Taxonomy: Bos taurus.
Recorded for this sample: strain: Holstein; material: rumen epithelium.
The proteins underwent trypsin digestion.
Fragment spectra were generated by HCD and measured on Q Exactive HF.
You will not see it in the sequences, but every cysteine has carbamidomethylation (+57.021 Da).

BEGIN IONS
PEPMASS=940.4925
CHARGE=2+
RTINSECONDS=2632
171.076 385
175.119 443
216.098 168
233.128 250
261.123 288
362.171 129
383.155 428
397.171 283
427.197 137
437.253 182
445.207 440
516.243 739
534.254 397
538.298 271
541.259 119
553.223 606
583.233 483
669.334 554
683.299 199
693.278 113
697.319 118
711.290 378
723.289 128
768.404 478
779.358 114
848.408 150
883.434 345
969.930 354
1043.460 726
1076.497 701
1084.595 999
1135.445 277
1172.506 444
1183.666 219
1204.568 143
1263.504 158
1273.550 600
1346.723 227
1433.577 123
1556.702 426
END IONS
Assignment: [Delta:H(2)C(2)]-YATTAYVPSEQVNLAVK [40%]
Explained peaks: 233.13 (a(2)); 261.12 (b(2)); 362.17 (b(3)); 445.21 (b(4)-18); 516.24 (b(5)-18); 534.25 (b(5)); 541.26 (int(PSEQV)); 697.32 (b(6)); 1084.60 (y(10)); 1183.67 (y(11)); 1346.72 (y(12))